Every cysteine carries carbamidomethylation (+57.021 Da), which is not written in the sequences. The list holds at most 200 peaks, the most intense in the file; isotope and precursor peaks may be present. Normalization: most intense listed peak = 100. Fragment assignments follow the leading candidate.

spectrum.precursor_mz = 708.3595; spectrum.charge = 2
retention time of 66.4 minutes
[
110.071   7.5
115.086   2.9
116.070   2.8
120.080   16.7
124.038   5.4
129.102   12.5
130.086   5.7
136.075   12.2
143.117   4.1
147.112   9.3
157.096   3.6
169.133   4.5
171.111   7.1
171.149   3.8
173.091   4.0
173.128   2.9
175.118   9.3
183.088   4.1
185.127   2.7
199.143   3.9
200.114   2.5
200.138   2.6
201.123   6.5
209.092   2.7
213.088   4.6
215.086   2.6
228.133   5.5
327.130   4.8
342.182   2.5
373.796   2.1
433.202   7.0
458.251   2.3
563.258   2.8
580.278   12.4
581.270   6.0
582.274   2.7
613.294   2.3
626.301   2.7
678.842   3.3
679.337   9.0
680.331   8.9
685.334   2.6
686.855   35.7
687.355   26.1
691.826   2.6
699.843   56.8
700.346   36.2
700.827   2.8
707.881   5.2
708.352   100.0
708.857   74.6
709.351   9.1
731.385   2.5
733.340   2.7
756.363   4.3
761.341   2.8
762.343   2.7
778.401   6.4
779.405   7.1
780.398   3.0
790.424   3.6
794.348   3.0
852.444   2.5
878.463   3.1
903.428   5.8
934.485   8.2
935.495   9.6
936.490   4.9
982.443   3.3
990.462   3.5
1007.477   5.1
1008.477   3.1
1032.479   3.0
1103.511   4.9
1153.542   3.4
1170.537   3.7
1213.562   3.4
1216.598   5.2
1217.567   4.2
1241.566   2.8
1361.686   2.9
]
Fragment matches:
| m/z | ion |
|---|---|
| 175.118 | y1 +R |
| 685.334 | y5 |
| 756.363 | y6 +A |
| 903.428 | y7 +F |
| 1032.479 | y8 +E |
| 1103.511 | y9 +A |
| 1216.598 | y10 +I |
| 200.114 | b1 +[+43.0058]-R |
| 731.385 | b6 |
| 878.463 | b7 +F |
| 1007.477 | b8 +E |
| 1170.537 | b9 +Y |
| 990.462 | b8-NH3 |
| 1153.542 | b9-NH3 |
| 699.843 | precursor-NH3++ |
| 708.352 | precursor++ |
| 120.080 | Imm-F |
| 136.075 | Imm-Y |
| 700.346 | precursor-NH3++ isotope |
| 708.857 | precursor++ isotope |
| 1008.477 | b8 isotope |
Peptide matches: {"[+43.0058]-RIAEFAFEYAR": "85%", "another sequence or form": "15%"}
PTMs: carbamylation on the N-terminus | Calculated monoisotopic mass: 1414.6993 Da | Precursor error: +3.6 ppm | Matched intensity: 52% | Bond coverage: 10 of 10 | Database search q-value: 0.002 | Order not shown by the fragments: none

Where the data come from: Species in the dataset: Homo sapiens and Mus musculus. Protein cleavage by trypsin. Note that fragmentation was by HCD.